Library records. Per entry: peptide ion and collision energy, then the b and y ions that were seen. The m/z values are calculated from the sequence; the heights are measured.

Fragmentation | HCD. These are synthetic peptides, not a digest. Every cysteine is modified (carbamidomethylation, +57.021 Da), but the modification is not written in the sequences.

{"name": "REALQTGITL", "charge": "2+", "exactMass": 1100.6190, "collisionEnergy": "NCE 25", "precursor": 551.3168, "msms": [[132.102, 0.09, "y1+"], [233.150, 1.00, "y2+"], [286.151, 0.01, "b2+"], [299.669, 0.01, "b5++"], [346.234, 0.02, "y3+"], [350.193, 0.02, "b6++"], [357.188, 0.01, "b3+"], [378.704, 0.08, "b7++"], [403.255, 0.01, "y4+"], [435.246, 0.11, "b8++"], [470.272, 0.05, "b4+"], [485.769, 0.62, "b9++"], [504.303, 0.04, "y5+"], [598.331, 0.13, "b5+"], [632.361, 0.01, "y6+"], [699.378, 0.07, "b6+"], [745.445, 0.01, "y7+"], [756.400, 0.27, "b7+"], [869.484, 0.69, "b8+"], [970.532, 0.07, "b9+"]]}

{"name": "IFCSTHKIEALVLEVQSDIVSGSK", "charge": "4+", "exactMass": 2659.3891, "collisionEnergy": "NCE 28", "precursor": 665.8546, "msms": [[147.113, 0.06, "y1+"], [234.145, 0.03, "y2+"], [261.160, 0.11, "b2+"], [291.166, 0.09, "y3+"], [378.198, 0.29, "y4+"], [396.709, 0.04, "y8++"], [421.190, 0.04, "b3+"], [460.738, 0.11, "y9++"], [477.267, 0.32, "y5+"], [494.258, 0.02, "b8++"], [504.946, 0.03, "b13+++"], [510.272, 0.09, "y10++"], [547.961, 0.07, "b14+++"], [558.779, 0.02, "b9++"], [590.351, 0.21, "y6+"], [594.298, 0.06, "b10++"], [631.335, 0.03, "y12++"], [650.840, 0.31, "b11++"], [700.374, 0.62, "b12++"], [705.378, 0.33, "y7+"], [756.916, 0.45, "b13++"], [792.410, 1.00, "y8+"], [821.437, 0.98, "b14++"], [870.971, 0.16, "b15++"], [920.468, 0.38, "y9+"], [935.001, 0.05, "b16++"], [1019.537, 0.09, "y10+"], [1036.030, 0.05, "b18++"], [1187.588, 0.03, "b10+"]]}

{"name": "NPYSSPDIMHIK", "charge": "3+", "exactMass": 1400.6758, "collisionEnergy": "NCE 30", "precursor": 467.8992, "msms": [[147.113, 0.15, "y1+"], [212.103, 0.04, "b2+"], [260.197, 0.14, "y2+"], [264.652, 0.04, "y4++"], [321.194, 0.16, "y5++"], [375.166, 0.07, "b3+"], [397.256, 0.23, "y3+"], [427.234, 1.00, "y7++"], [470.750, 0.28, "y8++"], [514.266, 0.13, "y9++"], [528.296, 0.55, "y4+"], [549.230, 0.04, "b5+"], [641.380, 0.31, "y5+"], [756.407, 0.25, "y6+"], [761.310, 0.03, "b7+"], [853.460, 0.33, "y7+"], [940.492, 0.09, "y8+"], [1027.524, 0.11, "y9+"]]}

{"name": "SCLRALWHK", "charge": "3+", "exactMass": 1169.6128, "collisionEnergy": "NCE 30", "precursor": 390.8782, "msms": [[147.113, 0.50, "y1+"], [248.070, 0.20, "b2+"], [259.131, 0.10, "b4++"], [284.172, 0.25, "y2+"], [351.192, 0.01, "b6++"], [405.740, 0.12, "y6++"], [462.282, 1.00, "y7++"], [470.251, 0.17, "y3+"], [517.255, 0.06, "b4+"], [542.298, 0.66, "y8++"], [588.292, 0.10, "b5+"], [654.372, 0.07, "y5+"], [701.376, 0.09, "b6+"], [887.456, 0.08, "b7+"]]}

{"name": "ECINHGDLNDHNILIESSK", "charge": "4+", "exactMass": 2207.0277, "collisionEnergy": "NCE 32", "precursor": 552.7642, "msms": [[147.113, 0.24, "y1+"], [234.145, 0.35, "y2+"], [282.155, 0.06, "y5++"], [290.081, 0.09, "b2+"], [321.177, 0.67, "y3+"], [450.219, 0.79, "y4+"], [520.790, 0.22, "y9++"], [563.304, 1.00, "y5+"], [564.616, 0.52, "y15+++"], [578.304, 0.06, "y10++"], [602.631, 0.79, "y16+++"], [635.325, 0.36, "y11++"], [640.325, 0.57, "y17+++"], [653.267, 0.05, "b11++"], [676.388, 0.66, "y6+"], [687.981, 0.11, "b18+++"], [691.867, 0.17, "y12++"], [693.669, 0.21, "y18+++"], [710.289, 0.13, "b12++"], [711.288, 0.05, "b6+"], [766.831, 0.07, "b13++"], [777.892, 0.46, "y14++"], [789.472, 0.29, "y7+"], [823.373, 0.05, "b14++"], [846.421, 0.18, "y15++"], [903.515, 0.30, "y8+"], [1040.573, 0.04, "y9+"]]}

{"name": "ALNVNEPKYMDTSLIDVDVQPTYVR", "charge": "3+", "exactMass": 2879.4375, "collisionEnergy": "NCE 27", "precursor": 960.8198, "msms": [[175.119, 0.09, "y1+"], [185.128, 0.07, "b2+"], [274.187, 0.09, "y2+"], [299.171, 0.24, "b3+"], [318.179, 0.02, "y5++"], [398.240, 0.13, "b4+"], [437.251, 0.05, "y3+"], [512.283, 0.06, "b5+"], [538.298, 0.03, "y4+"], [596.304, 0.02, "y10++"], [635.351, 1.00, "y5+"], [638.306, 0.05, "b11++"], [641.325, 0.22, "b6+"], [652.846, 0.02, "y11++"], [688.829, 0.06, "b12++"], [732.345, 0.14, "b13++"], [738.378, 0.01, "b7+"], [763.410, 0.56, "y6+"], [788.887, 0.12, "b14++"], [845.429, 0.07, "b15++"], [862.478, 0.36, "y7+"], [902.943, 0.13, "b16++"], [952.477, 0.06, "b17++"], [977.505, 0.69, "y8+"], [1009.991, 0.03, "b18++"], [1029.536, 0.04, "b9+"], [1059.525, 0.03, "b19++"], [1076.573, 0.27, "y9+"], [1120.567, 0.03, "y19++"], [1160.577, 0.06, "b10+"], [1191.600, 0.71, "y10+"], [1275.604, 0.06, "b11+"], [1304.684, 0.24, "y11+"], [1376.651, 0.03, "b12+"], [1417.769, 0.02, "y12+"], [1463.683, 0.10, "b13+"], [1504.801, 0.02, "y13+"], [1576.768, 0.11, "b14+"], [1689.852, 0.03, "b15+"], [1804.879, 0.02, "b16+"]]}

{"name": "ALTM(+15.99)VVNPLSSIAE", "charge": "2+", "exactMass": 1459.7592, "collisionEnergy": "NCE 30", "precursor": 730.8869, "msms": [[148.060, 0.61, "y1+"], [185.128, 0.18, "b2+"], [219.098, 1.00, "y2+"], [286.176, 0.06, "b3+"], [332.182, 0.08, "y3+"], [419.214, 0.06, "y4+"], [433.212, 0.13, "b4+"], [506.246, 0.05, "y5+"], [532.280, 0.40, "b5+"], [631.348, 0.43, "b6+"], [716.383, 0.25, "y7+"], [745.391, 0.97, "b7+"], [830.425, 0.04, "y8+"], [842.444, 0.14, "b8+"], [955.528, 0.14, "b9+"], [1042.560, 0.05, "b10+"], [1129.592, 0.08, "b11+"]]}

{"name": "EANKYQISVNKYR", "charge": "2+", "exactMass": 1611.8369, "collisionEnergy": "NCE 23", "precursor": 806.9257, "msms": [[175.119, 0.20, "y1+"], [201.087, 0.05, "b2+"], [315.130, 0.17, "b3+"], [338.182, 0.17, "y2+"], [443.225, 0.25, "b4+"], [466.277, 0.07, "y3+"], [580.320, 0.24, "y4+"], [585.817, 0.08, "y9++"], [606.288, 0.37, "b5+"], [649.864, 0.46, "y10++"], [679.389, 0.15, "y5+"], [706.886, 0.56, "y11++"], [734.347, 0.23, "b6+"], [742.404, 0.45, "y12++"], [766.421, 0.90, "y6+"], [847.431, 0.29, "b7+"], [879.505, 0.45, "y7+"], [1007.563, 0.80, "y8+"], [1170.627, 1.00, "y9+"], [1275.669, 0.06, "b11+"], [1298.722, 0.04, "y10+"], [1438.733, 0.04, "b12+"]]}

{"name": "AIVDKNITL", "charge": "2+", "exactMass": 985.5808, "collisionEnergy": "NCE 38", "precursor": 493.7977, "msms": [[132.102, 0.42, "y1+"], [185.128, 1.00, "b2+"], [233.150, 0.46, "y2+"], [284.197, 0.06, "b3+"], [346.234, 0.01, "y3+"], [399.224, 0.07, "b4+"], [460.277, 0.01, "y4+"], [527.319, 0.07, "b5+"], [588.372, 0.11, "y5+"], [641.362, 0.32, "b6+"], [703.398, 0.13, "y6+"], [754.446, 0.07, "b7+"], [802.467, 0.12, "y7+"], [855.493, 0.01, "b8+"]]}

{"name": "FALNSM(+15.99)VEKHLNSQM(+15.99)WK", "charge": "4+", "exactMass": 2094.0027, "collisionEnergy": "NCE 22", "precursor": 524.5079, "msms": [[147.113, 0.01, "y1+"], [219.113, 0.23, "b2+"], [332.197, 0.01, "b3+"], [333.192, 0.01, "y2+"], [348.163, 0.01, "y5++"], [391.862, 0.01, "b10+++"], [396.538, 0.01, "y9+++"], [405.184, 0.01, "y6++"], [429.557, 0.01, "b11+++"], [446.240, 0.01, "b4+"], [461.726, 0.01, "y7++"], [467.571, 0.02, "b12+++"], [472.575, 0.01, "y11+++"], [480.228, 0.01, "y3+"], [521.587, 0.01, "y12+++"], [530.256, 0.01, "y8++"], [533.272, 0.01, "b5+"], [539.268, 0.01, "b14+++"], [550.597, 0.03, "y13+++"], [587.290, 0.02, "b10++"], [588.280, 0.01, "b15+++"], [588.612, 0.15, "y14+++"], [594.303, 0.02, "y9++"], [608.286, 0.01, "y4+"], [626.306, 1.00, "y15+++"], [649.985, 0.46, "y16+++"], [658.824, 0.02, "y10++"], [695.318, 0.02, "y5+"], [700.853, 0.01, "b12++"], [708.359, 0.03, "y11++"], [781.876, 0.01, "y12++"], [809.361, 0.02, "y6+"], [825.392, 0.02, "y13++"], [882.414, 0.01, "y14++"], [922.445, 0.01, "y7+"]]}

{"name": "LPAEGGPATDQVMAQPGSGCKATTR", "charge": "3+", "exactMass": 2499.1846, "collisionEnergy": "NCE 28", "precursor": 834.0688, "msms": [[175.119, 0.02, "y1+"], [211.144, 0.07, "b2+"], [276.167, 0.01, "y2+"], [282.181, 0.06, "b3+"], [377.214, 0.02, "y3+"], [411.224, 0.07, "b4+"], [440.719, 0.02, "y8++"], [448.251, 0.04, "y4+"], [468.245, 0.02, "b5+"], [469.230, 0.02, "y9++"], [517.756, 0.48, "y10++"], [525.267, 0.04, "b6+"], [576.346, 0.02, "y5+"], [581.785, 0.02, "y11++"], [617.304, 0.03, "y12++"], [682.824, 0.05, "y13++"], [693.357, 0.07, "b8+"], [732.358, 0.02, "y14++"], [736.377, 0.02, "y6+"], [793.398, 0.05, "y7+"], [794.404, 0.07, "b9+"], [796.388, 0.28, "y15++"], [853.901, 0.01, "y16++"], [880.431, 0.04, "y8+"], [904.425, 0.04, "y17++"], [909.431, 0.05, "b10+"], [937.452, 0.08, "y9+"], [988.470, 0.10, "y19++"], [1016.981, 0.06, "y20++"], [1034.505, 1.00, "y10+"], [1037.490, 0.23, "b11+"], [1045.491, 0.14, "y21++"], [1110.013, 0.07, "y22++"], [1136.558, 0.17, "b12+"], [1145.531, 0.14, "y23++"], [1162.563, 0.11, "y11+"], [1163.544, 0.06, "b24++"], [1194.057, 0.02, "y24++"], [1233.600, 0.13, "y12+"], [1267.599, 0.03, "b13+"], [1338.636, 0.04, "b14+"], [1364.641, 0.07, "y13+"], [1463.709, 0.01, "y14+"], [1466.694, 0.03, "b15+"]]}

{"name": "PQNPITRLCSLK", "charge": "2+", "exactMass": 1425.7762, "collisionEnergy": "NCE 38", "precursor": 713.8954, "msms": [[147.113, 0.24, "y1+"], [226.119, 0.94, "b2+"], [260.197, 0.08, "y2+"], [340.162, 0.34, "b3+"], [347.229, 0.07, "y3+"], [507.260, 0.06, "y4+"], [544.318, 0.11, "y9++"], [601.340, 0.08, "y10++"], [620.344, 0.06, "y5+"], [665.369, 0.05, "y11++"], [776.445, 0.07, "y6+"], [807.447, 0.04, "b7+"], [877.492, 0.14, "y7+"], [990.576, 0.11, "y8+"], [1087.629, 1.00, "y9+"], [1167.594, 0.06, "b10+"], [1201.672, 0.66, "y10+"], [1329.731, 0.07, "y11+"]]}

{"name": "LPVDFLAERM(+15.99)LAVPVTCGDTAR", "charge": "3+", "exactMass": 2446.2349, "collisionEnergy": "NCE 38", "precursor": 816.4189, "msms": [[175.119, 0.33, "y1+"], [211.144, 0.34, "b2+"], [246.156, 0.07, "y2+"], [310.213, 0.09, "b3+"], [347.204, 0.42, "y3+"], [425.239, 0.15, "b4+"], [488.729, 0.08, "y9++"], [519.252, 0.13, "y5+"], [538.264, 0.18, "y10++"], [572.308, 0.10, "b5+"], [594.808, 0.14, "b10++"], [679.283, 0.09, "y6+"], [780.331, 0.44, "y7+"], [879.399, 0.17, "y8+"], [976.452, 1.00, "y9+"], [1075.520, 0.09, "y10+"]]}

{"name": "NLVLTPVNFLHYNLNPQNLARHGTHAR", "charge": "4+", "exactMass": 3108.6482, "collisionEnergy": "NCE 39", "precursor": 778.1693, "msms": [[175.119, 0.39, "y1+"], [181.100, 0.05, "y5+++"], [228.134, 1.00, "b2+"], [246.156, 0.06, "y2+"], [327.203, 0.85, "b3+"], [383.215, 0.05, "y3+"], [417.726, 0.01, "y7++"], [440.287, 0.03, "b4+"], [453.244, 0.04, "y8++"], [453.245, 0.04, "y12+++"], [484.263, 0.05, "y4+"], [509.786, 0.03, "y9++"], [541.284, 0.09, "y5+"], [566.808, 0.02, "y10++"], [667.009, 0.13, "y17+++"], [678.343, 0.17, "y6+"], [679.363, 0.26, "y12++"], [736.385, 0.16, "y13++"], [753.726, 0.02, "y19+++"], [791.741, 0.09, "y20+++"], [792.927, 0.09, "y14++"], [824.763, 0.05, "y21+++"], [849.948, 0.34, "y15++"], [857.114, 0.28, "y22+++"], [857.131, 0.28, "b22+++"], [890.797, 0.06, "y23+++"], [931.480, 0.66, "y16++"], [1000.010, 0.78, "y17++"], [1056.552, 0.33, "y18++"], [1130.086, 0.15, "y19++"], [1187.107, 0.22, "y20++"], [1236.641, 0.07, "y21++"], [1285.168, 0.18, "y22++"], [1285.193, 0.18, "b22++"], [1357.720, 0.03, "y12+"]]}